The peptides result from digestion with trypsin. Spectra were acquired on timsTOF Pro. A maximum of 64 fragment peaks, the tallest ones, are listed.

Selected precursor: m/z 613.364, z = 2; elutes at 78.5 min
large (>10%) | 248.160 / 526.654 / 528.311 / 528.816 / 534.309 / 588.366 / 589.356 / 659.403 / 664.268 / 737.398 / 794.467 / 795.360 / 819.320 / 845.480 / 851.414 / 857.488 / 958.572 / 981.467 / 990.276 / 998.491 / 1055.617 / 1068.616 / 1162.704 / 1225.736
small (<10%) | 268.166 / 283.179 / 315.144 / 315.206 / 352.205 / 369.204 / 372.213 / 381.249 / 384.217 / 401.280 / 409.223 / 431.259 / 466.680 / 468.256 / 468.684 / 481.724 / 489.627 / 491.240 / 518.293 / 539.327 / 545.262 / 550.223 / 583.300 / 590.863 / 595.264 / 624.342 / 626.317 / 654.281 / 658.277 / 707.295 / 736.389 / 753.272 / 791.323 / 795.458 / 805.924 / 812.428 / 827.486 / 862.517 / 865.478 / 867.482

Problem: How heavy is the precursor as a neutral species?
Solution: 1224.713 Da, i.e. (m/z − 1.00728) × 2.

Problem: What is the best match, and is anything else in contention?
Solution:
  [Carbamidomethyl]-LPLWAGVLATK [85%]

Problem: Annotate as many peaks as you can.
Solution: 248.16 (y2); 268.17 (b2); 315.14 (int(WAG)); 381.25 (b3); 468.26 (int(PLWA)); 528.31 (y10 2+); 588.37 (y6); 659.40 (y7); 794.47 (b7); 827.49 (y8-H2O); 845.48 (y8); 958.57 (y9); 1055.62 (y10)

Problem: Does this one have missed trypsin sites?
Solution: Count: 0.

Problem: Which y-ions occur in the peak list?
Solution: y2, y6, y7, y8, y9 and y10.

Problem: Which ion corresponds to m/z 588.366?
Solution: The identity of the m/z 588.366 peak is y6: the last 6 residues (GVLATK), charge 1+.